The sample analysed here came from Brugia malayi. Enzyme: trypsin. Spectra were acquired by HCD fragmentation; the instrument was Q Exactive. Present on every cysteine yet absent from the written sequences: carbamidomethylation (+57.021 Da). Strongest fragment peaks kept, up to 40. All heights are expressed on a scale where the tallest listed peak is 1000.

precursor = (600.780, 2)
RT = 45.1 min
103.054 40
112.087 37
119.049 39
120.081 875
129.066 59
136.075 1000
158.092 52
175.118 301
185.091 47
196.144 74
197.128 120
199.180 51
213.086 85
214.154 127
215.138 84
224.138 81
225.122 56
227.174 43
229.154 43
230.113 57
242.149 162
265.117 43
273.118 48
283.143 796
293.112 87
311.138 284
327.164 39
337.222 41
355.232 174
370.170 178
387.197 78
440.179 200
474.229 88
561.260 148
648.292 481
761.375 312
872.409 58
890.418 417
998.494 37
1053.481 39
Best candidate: FYEISSSPDR
Confidence: secure, 99%
Chemical formula: C53H77N13O19 | Theoretical neutral mass: 1199.5459 Da | Explained intensity: 81% | Cleavage: one end was not made by the enzyme
Matched peaks: imm. R-NH3 112.087; imm. F 120.081; imm. Y 136.075; y1-NH3 158.092; y1 175.118; internal SP 185.091; internal PD 213.086; internal YE-CO 265.117; y2-NH3 273.118; a2 283.143; internal YE 293.112; b2 311.138; y3-NH3 370.170; y3 387.197; b3 440.179; y4 474.229; y5 561.260; y6 648.292; y7 761.375; y8-H2O 872.409; y8 890.418; y9 1053.481